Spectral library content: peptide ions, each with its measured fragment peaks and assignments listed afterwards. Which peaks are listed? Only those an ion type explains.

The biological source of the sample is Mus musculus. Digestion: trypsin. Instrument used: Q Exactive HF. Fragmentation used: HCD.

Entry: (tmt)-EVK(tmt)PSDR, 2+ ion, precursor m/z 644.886
- 112.087 11 = immonium R-NH3
- 158.092 6 = y(1)-NH3
- 175.119 100 = y(1)
- 230.170 70 = cleaved tag
- 290.146 4 = y(2)
- 331.218 12 = a(1)
- 359.212 37 = b(1)
- 430.286 5 = a(2)
- 457.204 8 = y(4)-NH3
- 458.281 19 = b(2)
- 465.782 8 = y(6)²⁺
- 474.231 23 = y(4)
- 557.828 52 = b(6)²⁺
- 635.879 34 = precursor-H2O²⁺
- 636.372 35 = precursor-NH3²⁺
- 657.380 6 = int. K(tmt)PSD
- 787.542 5 = a(3)
- 815.540 20 = b(3)
- 831.487 8 = y(5)
- 930.557 21 = y(6)
- 1114.649 21 = b(6)
P(correct): 0.90

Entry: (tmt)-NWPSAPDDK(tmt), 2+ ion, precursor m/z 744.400
- 159.092 6 = immonium W
- 213.087 2 = int. PD
- 230.170 97 = cleaved tag
- 238.119 3 = int. PSA-H2O
- 256.129 3 = int. PSA
- 316.218 20 = a(1)
- 328.114 3 = int. PDD
- 344.213 100 = b(1)
- 352.195 3 = y(4)²⁺
- 376.275 61 = y(1)
- 491.302 35 = y(2)
- 502.297 50 = a(2)
- 530.292 42 = b(2)
- 583.236 3 = int. PSAPDD
- 606.329 4 = y(3)
- 627.344 3 = b(3)
- 686.382 5 = a(4)
- 696.368 2 = b(4)-H2O
- 703.382 58 = y(4)
- 714.377 13 = b(4)
- 735.885 2 = precursor-NH3²⁺
- 757.419 12 = a(5)
- 767.404 2 = b(5)-H2O
- 774.419 13 = y(5)
- 785.414 14 = b(5)
- 861.451 13 = y(6)
- 940.493 4 = y(7)-H2O
- 958.503 51 = y(7)
- 997.491 7 = b(7)
- 1112.523 7 = b(8)
- 1144.583 7 = y(8)
P(correct): 0.99

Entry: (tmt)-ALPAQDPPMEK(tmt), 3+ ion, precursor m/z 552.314
- 101.071 12 = immonium Q
- 104.053 4 = immonium M
- 141.102 4 = int. PA-CO
- 169.097 5 = int. PA
- 195.113 3 = int. PP
- 201.106 17 = int. PM-CO
- 216.098 2 = int. QD-CO
- 229.101 7 = int. PM
- 230.170 51 = cleaved tag
- 244.093 6 = int. QD
- 273.212 18 = a(1)
- 297.156 4 = int. PAQ
- 301.207 66 = b(1)
- 367.209 15 = y(4)²⁺
- 376.276 33 = y(1)
- 386.296 20 = a(2)
- 412.182 8 = int. PAQD
- 414.291 100 = b(2)
- 415.735 11 = y(5)²⁺
- 455.196 2 = int. PPME
- 487.308 4 = y(2)-H2O
- 505.318 40 = y(2)
- 511.344 6 = b(3)
- 554.387 9 = a(4)
- 582.381 25 = b(4)
- 636.359 40 = y(3)
- 682.446 3 = a(5)
- 710.439 4 = b(5)
- 733.412 51 = y(4)
- 825.467 21 = b(6)
- 830.464 13 = y(5)
P(correct): 0.99

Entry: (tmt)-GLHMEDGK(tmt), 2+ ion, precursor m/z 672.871
- 110.072 29 = immonium H
- 230.170 95 = cleaved tag
- 251.150 5 = int. LH
- 259.197 10 = a(1)
- 269.107 11 = int. HM
- 287.192 51 = b(1)
- 372.281 50 = a(2)
- 376.276 11 = y(1)
- 400.276 55 = b(2)
- 433.297 100 = y(2)
- 473.237 5 = y(6)²⁺
- 509.340 31 = a(3)
- 513.176 8 = int. HMED
- 537.335 58 = b(3)
- 548.324 23 = y(3)
- 640.380 7 = a(4)
- 659.356 7 = y(4)-H2O
- 663.866 6 = precursor-H2O²⁺
- 668.375 22 = b(4)
- 677.367 33 = y(4)
- 769.423 6 = a(5)
- 797.418 18 = b(5)
- 808.407 50 = y(5)
- 912.445 44 = b(6)
- 945.466 26 = y(6)
- 969.465 5 = b(7)
- 1058.552 4 = y(7)
P(correct): 0.99